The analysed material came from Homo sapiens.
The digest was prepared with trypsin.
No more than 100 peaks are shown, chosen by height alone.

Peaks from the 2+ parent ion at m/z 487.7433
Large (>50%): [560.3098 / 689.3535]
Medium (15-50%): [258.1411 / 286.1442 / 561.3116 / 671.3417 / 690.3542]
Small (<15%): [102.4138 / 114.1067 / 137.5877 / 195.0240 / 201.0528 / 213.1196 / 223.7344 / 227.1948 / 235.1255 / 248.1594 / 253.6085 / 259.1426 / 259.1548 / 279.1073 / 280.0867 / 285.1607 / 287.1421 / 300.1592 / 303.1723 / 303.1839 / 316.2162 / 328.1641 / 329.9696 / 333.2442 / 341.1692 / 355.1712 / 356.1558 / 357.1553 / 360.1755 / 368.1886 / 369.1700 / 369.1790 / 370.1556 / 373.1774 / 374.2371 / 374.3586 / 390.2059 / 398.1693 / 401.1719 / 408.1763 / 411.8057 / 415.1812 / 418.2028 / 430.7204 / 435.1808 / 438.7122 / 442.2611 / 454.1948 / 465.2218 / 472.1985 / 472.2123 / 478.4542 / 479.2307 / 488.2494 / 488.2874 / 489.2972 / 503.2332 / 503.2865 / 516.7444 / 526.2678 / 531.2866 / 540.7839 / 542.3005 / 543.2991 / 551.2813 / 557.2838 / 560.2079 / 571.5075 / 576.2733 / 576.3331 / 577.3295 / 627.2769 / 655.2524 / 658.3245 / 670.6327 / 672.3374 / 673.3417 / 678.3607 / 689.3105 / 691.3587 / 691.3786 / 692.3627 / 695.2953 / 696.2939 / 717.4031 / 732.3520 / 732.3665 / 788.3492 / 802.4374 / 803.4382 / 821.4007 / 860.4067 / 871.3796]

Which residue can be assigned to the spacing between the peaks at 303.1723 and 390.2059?
The interval measures 87.0336 and matches serine (S), residue mass 87.0320.

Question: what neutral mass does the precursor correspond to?
It comes to 973.472 Da, via (m/z − 1.00728) × 2.

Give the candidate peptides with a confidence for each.
- [Carbamidomethyl]-DLEGLSQR - probable

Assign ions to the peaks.
a2 at 258.14, a2 iso1 at 259.14, b2 at 286.14, y2 at 303.17, y3-NH3 at 373.18, y3 at 390.21, b3 at 415.18, b4-H2O at 454.19, b4 at 472.20, precursor-NH3²⁺ at 479.23, y4 at 503.29, y5-H2O at 542.30, y5 at 560.31, y5 iso1 at 561.31, y6-H2O at 671.34, y6 at 689.35, y6 iso1 at 690.35, y6 iso2 at 691.36, y6 iso3 at 692.36, y7 at 802.44, y7 iso1 at 803.44